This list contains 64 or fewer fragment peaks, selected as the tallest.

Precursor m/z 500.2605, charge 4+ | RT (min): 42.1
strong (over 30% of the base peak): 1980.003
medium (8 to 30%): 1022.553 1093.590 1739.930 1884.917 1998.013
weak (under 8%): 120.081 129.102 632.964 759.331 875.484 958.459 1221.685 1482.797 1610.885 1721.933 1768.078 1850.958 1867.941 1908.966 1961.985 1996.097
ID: EEEKNFKAFASLRMARA
How sure: 99%
Competing matches: none
PTMs: none
Molecular formula: C87H140N26O26S
Error: -1.2 ppm
Matched intensity: 38%
Bond coverage: 8 of 16
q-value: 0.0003
Protein's organism: Bos taurus
Residues the ladder does not order: N5-F6, A10-R16
Fragment ions: 875.484 [y8] | 1022.553 [y9] | 1093.590 [y10] | 1221.685 [y11] | 1482.797 [y13] | 1610.885 [y14] | 1739.930 [y15] | 1908.966 [b16] | 1721.933 [y15-H2O] | 1850.958 [y16-H2O] | 759.331 [b6-H2O] | 958.459 [b8-H2O] | 1998.013 [precursor] | 120.081 [immonium F]

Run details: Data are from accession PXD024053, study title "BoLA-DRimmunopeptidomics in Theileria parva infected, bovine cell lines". This one is from Bos taurus. Digestion enzyme: none used.